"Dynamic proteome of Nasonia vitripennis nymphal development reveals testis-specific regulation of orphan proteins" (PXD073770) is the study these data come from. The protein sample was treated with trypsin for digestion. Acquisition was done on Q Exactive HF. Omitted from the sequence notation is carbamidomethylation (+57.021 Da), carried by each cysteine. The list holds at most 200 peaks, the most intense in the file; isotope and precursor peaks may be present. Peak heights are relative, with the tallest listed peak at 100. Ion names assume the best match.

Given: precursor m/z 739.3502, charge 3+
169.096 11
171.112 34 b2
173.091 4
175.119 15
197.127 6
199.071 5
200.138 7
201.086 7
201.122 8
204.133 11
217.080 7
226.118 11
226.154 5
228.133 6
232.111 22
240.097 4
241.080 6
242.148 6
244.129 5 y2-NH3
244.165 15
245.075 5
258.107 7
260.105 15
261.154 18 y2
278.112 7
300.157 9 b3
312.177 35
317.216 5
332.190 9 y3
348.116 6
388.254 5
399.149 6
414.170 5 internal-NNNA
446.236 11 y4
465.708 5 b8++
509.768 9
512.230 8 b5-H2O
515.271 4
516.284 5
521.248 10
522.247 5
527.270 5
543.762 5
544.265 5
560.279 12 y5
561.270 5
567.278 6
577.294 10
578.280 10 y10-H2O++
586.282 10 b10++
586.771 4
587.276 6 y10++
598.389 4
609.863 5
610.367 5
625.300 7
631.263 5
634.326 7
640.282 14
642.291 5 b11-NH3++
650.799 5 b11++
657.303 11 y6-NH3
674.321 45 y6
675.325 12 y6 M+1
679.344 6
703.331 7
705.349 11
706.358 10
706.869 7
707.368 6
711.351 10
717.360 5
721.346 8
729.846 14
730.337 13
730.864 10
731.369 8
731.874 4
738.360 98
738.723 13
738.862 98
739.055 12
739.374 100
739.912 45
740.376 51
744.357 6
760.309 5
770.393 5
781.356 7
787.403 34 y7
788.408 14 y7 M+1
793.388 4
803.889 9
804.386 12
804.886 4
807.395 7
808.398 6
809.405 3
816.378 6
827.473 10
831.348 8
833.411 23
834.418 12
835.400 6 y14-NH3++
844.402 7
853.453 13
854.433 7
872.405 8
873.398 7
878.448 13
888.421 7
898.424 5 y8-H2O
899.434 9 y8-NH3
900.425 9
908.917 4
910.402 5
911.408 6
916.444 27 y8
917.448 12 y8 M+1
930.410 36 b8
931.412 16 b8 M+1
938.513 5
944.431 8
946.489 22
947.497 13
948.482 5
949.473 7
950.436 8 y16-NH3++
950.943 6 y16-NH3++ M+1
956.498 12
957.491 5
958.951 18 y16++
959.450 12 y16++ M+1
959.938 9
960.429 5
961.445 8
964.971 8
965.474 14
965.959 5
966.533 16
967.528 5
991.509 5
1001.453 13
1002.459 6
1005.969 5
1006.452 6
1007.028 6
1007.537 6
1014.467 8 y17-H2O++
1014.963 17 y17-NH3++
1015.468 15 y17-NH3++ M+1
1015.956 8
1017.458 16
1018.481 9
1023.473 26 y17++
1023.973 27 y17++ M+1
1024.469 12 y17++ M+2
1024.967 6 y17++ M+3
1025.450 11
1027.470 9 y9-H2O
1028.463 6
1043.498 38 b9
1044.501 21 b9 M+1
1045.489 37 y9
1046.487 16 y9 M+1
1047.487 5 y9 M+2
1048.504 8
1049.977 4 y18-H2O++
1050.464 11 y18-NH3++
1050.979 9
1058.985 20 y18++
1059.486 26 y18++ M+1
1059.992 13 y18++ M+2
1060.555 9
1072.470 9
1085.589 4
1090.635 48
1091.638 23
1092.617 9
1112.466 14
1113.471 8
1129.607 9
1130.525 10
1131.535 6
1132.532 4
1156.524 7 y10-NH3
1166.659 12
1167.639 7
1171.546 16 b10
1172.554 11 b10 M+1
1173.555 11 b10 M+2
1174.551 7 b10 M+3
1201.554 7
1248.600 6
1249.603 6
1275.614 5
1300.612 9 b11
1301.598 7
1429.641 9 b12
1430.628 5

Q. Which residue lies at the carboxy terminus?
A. K, lysine.

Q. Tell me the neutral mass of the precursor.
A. Subtract 1.00728 from the m/z and multiply the result by 3: 2215.029 Da.

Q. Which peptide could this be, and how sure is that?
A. VAETERDELQEELNNNANK, probability 0.99

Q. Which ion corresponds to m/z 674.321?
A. You are looking at y6 at m/z 674.321, which corresponds to the last 6 residues (NNNANK), charge 1+.